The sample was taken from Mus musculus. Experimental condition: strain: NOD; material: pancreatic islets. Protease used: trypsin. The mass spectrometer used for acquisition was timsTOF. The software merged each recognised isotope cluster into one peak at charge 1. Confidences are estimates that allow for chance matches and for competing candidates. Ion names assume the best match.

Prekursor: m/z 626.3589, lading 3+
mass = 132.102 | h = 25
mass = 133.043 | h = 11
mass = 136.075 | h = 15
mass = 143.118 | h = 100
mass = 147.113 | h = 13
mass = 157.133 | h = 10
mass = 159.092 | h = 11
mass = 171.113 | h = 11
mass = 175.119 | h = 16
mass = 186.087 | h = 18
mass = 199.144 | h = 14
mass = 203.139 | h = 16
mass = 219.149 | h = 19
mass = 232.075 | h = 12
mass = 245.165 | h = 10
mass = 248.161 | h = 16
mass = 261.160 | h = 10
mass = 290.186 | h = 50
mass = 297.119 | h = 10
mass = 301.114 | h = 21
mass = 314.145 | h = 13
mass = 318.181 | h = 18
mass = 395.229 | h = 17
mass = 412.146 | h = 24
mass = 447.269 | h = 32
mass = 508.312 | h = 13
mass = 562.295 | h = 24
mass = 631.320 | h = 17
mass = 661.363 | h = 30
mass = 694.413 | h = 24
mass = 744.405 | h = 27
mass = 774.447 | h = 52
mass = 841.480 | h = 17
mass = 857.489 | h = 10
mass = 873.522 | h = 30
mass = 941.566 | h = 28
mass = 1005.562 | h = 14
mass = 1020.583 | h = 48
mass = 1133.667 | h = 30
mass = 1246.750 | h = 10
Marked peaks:
mz,ion
175.119,y(1) +R
447.269,y(4) +SGK
562.295,y(5) +D
661.363,y(6) +V
774.447,y(7) +L
873.522,y(8) +V
1020.583,y(9) +F
1133.667,y(10) +L
1246.750,y(11) +I
171.113,b(1) +[Carbamidomethyl]-L
318.181,b(2) +F
631.320,b(5) +QGQ
744.405,b(6) +I
857.489,b(7) +L
143.118,a(1)
290.186,a(2)
186.087,int QG
261.160,int LF
314.145,int QGQ
Suggested sequence: [Carbamidomethyl]-LFQGQILFVLVDSGKR
Confidence: 85%
Other possibilities: another sequence or form (15%)
PTMs: carbamidomethylation on the N-terminus
Elemental formula: C87H141N23O23
Share of listed intensity explained: 62%
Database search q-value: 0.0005
Source protein: Endoplasmic reticulum resident protein 27 (Erp27, Q9D8U3)
Protein's organism: Mus musculus
Stretches of unproven order: Q3-Q5, S13-K15